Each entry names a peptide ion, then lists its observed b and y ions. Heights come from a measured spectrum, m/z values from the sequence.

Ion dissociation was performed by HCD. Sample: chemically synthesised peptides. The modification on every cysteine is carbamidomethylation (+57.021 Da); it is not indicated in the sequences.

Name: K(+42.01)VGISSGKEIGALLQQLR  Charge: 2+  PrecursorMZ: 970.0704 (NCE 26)
175.12 | 17.0 = y1
270.18 | 25.0 = b2
288.20 | 6.0 = y2
327.20 | 33.0 = b3
416.26 | 12.0 = y3
440.29 | 22.0 = b4
527.32 | 11.0 = b5
544.32 | 14.0 = y4
614.35 | 2.0 = b6
657.40 | 19.0 = y5
663.40 | 2.0 = y12²⁺
671.37 | 3.0 = b7
706.91 | 3.0 = y13²⁺
750.43 | 18.0 = y14²⁺
770.49 | 13.0 = y6
799.47 | 14.0 = b8
806.97 | 9.0 = y15²⁺
826.47 | 3.0 = b16²⁺
835.48 | 100.0 = y16²⁺
841.53 | 9.0 = y7
885.02 | 26.0 = y17²⁺
898.55 | 61.0 = y8
928.51 | 20.0 = b9
1011.63 | 34.0 = y9
1041.59 | 32.0 = b10
1098.62 | 4.0 = b11
1140.67 | 42.0 = y10
1169.65 | 9.0 = b12
1268.77 | 12.0 = y11
1282.74 | 11.0 = b13
1325.79 | 24.0 = y12
1395.82 | 3.0 = b14
1412.82 | 30.0 = y13
1499.85 | 68.0 = y14
1523.88 | 3.0 = b15
1669.96 | 17.0 = y16

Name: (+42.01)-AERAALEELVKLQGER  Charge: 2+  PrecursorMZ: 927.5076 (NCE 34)
175.12 | 100.0 = y1
361.18 | 17.0 = y3
399.20 | 51.0 = b3
489.24 | 19.0 = y4
541.27 | 13.0 = b5
602.33 | 26.0 = y5
654.36 | 11.0 = b6
657.37 | 8.0 = y11²⁺
683.39 | 13.0 = b12²⁺
730.42 | 26.0 = y6
783.40 | 40.0 = b7
806.46 | 73.0 = y14²⁺
829.49 | 24.0 = y7
912.44 | 35.0 = b8
942.57 | 26.0 = y8
1025.53 | 24.0 = b9
1071.62 | 31.0 = y9
1124.59 | 42.0 = b10
1200.66 | 29.0 = y10
1252.69 | 17.0 = b11
1313.74 | 20.0 = y11
1365.77 | 12.0 = b12
1384.78 | 27.0 = y12
1455.82 | 37.0 = y13
1679.90 | 15.0 = b15

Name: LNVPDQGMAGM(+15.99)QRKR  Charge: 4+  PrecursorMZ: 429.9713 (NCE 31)
175.12 | 19.0 = y1
228.13 | 68.0 = b2
288.16 | 3.0 = y7³⁺
294.19 | 2.0 = y4²⁺
303.21 | 2.0 = y2
327.20 | 30.0 = b3
331.84 | 3.0 = y8³⁺
367.71 | 1.0 = y5²⁺
396.22 | 27.0 = y6²⁺
424.26 | 5.0 = b4
431.74 | 100.0 = y7²⁺
464.23 | 23.0 = y12³⁺
497.26 | 31.0 = y8²⁺
525.77 | 69.0 = y9²⁺
539.28 | 8.0 = b5
589.80 | 11.0 = y10²⁺
647.31 | 12.0 = y11²⁺
695.84 | 11.0 = y12²⁺
724.36 | 7.0 = b7

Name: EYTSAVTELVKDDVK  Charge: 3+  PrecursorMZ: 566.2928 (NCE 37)
147.11 | 78.2 = y1
246.18 | 100.0 = y2
293.11 | 11.5 = b2
361.21 | 13.8 = y3
408.74 | 5.7 = y7²⁺
473.27 | 10.3 = y8²⁺
476.24 | 25.3 = y4
523.79 | 27.6 = y9²⁺
573.32 | 20.7 = y10²⁺
604.33 | 55.2 = y5
608.84 | 13.8 = y11²⁺
652.36 | 12.6 = y12²⁺
703.40 | 51.7 = y6
816.48 | 47.1 = y7
945.53 | 36.8 = y8
1046.57 | 68.9 = y9
1145.64 | 9.2 = y10

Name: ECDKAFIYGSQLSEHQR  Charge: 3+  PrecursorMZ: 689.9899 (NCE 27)
175.12 | 19.4 = y1
220.62 | 6.5 = y3²⁺
290.08 | 9.7 = b2
303.18 | 16.1 = y2
328.66 | 12.9 = y5²⁺
385.20 | 16.1 = y6²⁺
440.24 | 22.6 = y3
449.23 | 6.5 = y7²⁺
492.75 | 16.1 = y8²⁺
521.26 | 19.4 = y9²⁺
542.74 | 3.2 = b9²⁺
569.28 | 12.9 = y4
602.79 | 35.5 = y10²⁺
604.24 | 6.5 = b5
656.31 | 100.0 = y5
659.33 | 12.9 = y11²⁺
706.83 | 3.2 = b12²⁺
732.87 | 16.1 = y12²⁺
751.31 | 12.9 = b6
768.38 | 22.6 = y13²⁺
769.40 | 51.6 = y6
832.43 | 9.7 = y14²⁺
864.39 | 22.6 = b7
889.94 | 22.6 = y15²⁺
897.45 | 16.1 = y7
947.43 | 3.2 = b16²⁺
984.49 | 9.7 = y8
1027.46 | 6.5 = b8
1041.51 | 29.0 = y9
1171.51 | 3.2 = b10
1204.57 | 9.7 = y10
1299.57 | 3.2 = b11